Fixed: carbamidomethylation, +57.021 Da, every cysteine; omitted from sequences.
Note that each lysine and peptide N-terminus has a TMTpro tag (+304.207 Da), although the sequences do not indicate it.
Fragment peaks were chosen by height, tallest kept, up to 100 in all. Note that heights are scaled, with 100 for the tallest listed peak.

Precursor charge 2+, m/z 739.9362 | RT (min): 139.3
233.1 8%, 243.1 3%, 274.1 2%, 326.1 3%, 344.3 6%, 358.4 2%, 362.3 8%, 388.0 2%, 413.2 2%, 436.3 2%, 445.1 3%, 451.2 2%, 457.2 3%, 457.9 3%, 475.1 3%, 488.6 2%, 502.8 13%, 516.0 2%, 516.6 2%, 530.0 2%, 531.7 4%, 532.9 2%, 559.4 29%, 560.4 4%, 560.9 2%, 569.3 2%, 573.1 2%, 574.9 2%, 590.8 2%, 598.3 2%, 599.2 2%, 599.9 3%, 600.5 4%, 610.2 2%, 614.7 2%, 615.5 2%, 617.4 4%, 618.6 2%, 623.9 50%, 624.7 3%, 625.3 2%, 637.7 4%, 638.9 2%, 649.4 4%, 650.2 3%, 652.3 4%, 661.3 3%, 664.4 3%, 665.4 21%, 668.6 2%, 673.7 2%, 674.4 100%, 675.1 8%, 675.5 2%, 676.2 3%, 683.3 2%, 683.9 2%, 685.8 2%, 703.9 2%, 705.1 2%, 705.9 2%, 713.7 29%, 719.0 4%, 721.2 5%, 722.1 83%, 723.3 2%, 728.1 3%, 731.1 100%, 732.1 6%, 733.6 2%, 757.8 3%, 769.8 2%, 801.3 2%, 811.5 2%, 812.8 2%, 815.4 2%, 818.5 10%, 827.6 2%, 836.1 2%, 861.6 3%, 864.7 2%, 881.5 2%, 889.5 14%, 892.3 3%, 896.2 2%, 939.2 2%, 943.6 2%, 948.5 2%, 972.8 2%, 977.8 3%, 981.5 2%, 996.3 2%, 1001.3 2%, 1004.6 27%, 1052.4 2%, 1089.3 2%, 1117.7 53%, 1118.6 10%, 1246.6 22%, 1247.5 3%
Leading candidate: ILSISADIETI [very high, 99%]
Chemical formula: C60[13C]7H116N12[15N]2O22 | Precursor error: +1.0 ppm | Protein match: Heterogeneous nuclear ribonucleoprotein K (Hnrnpk, P61979) | Location: 87-97 | Organism: Mus musculus | Neutral mass: 1477.858 Da | Stretches of unproven order: I1-S5, T10-I11
Peak annotations: {"233.1": "y2", "362.3": "y3", "457.2": "y4-H2O", "475.1": "y4", "600.5": "b3-H2O", "661.3": "y6", "713.7": "b4-H2O", "731.1": "precursor-H2O^2+", "818.5": "b5", "889.5": "b6", "1004.6": "b7", "1117.7": "b8", "1118.6": "b8 isotope", "1246.6": "b9", "1247.5": "b9 isotope"}

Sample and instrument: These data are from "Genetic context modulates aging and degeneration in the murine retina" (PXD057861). Source species: Mus musculus. Sample conditions: material: retina; mixed conditions: nine mouse strains at 4, 12 and 18 months, both sexes, plus pooled carrier channel. Protease used: trypsin. Spectra were acquired by CID fragmentation; the instrument was Orbitrap Eclipse. Fragments were measured at unit resolution, so match them within 0.5 m/z.